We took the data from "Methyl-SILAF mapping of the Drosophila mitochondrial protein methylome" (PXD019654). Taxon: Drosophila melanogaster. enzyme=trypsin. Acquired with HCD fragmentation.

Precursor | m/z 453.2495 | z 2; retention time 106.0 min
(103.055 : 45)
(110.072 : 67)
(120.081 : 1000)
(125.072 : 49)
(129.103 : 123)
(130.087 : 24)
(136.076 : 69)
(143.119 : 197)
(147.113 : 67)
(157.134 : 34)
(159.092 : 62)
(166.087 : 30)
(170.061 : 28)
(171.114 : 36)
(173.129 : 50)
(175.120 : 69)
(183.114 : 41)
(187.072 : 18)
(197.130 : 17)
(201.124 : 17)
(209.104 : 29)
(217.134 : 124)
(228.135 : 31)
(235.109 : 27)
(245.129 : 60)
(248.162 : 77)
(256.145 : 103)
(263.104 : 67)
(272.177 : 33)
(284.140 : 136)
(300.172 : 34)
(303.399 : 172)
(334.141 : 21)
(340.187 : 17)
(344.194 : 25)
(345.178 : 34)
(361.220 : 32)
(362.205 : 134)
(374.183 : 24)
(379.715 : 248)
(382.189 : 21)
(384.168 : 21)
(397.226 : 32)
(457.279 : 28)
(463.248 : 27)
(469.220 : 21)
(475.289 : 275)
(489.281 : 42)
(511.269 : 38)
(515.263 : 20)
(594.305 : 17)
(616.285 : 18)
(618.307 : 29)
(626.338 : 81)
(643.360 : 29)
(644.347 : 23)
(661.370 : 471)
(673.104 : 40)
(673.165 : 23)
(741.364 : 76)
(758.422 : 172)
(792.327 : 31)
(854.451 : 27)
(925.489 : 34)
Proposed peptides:
- FPWLNTK, probability 99%
Error: +4.1 ppm | Matched intensity: 67% | Source protein: FAD-dependent oxidoreductase domain-containing protein 1 homolog (l(2)37Bb, Q9VJ10) | Residues: 225-231 | Organism: Drosophila melanogaster | Measured neutral mass: 904.484 Da
Ions assigned: 147.113 [y1]; 248.162 [y2]; 362.205 [y3]; 475.289 [y4]; 661.370 [y5]; 758.422 [y6]; 379.715 [y6^2+]; 245.129 [b2]; 129.103 [y1-H2O]; 130.087 [y1-NH3]; 344.194 [y3-H2O]; 345.178 [y3-NH3]; 457.279 [y4-H2O]; 643.360 [y5-H2O]; 644.347 [y5-NH3]; 217.134 [a2]; 228.135 [LN internal]; 256.145 [PW-CO internal]; 272.177 [WL-CO internal]; 284.140 [PW internal]; 300.172 [WL internal]; 397.226 [PWL internal]; 511.269 [PWLN internal]; 515.263 [WLNT internal]; 120.081 [imm F]; 159.092 [imm W]
Another precursor seems to contribute: GLFDALDHQSVR [z=3] - 171.114 [b2]; 175.120 [y1]; 361.220 [y3]; 489.281 [y4]; 626.338 [y5]; 741.364 [y6]; 854.451 [y7]; 925.489 [y8]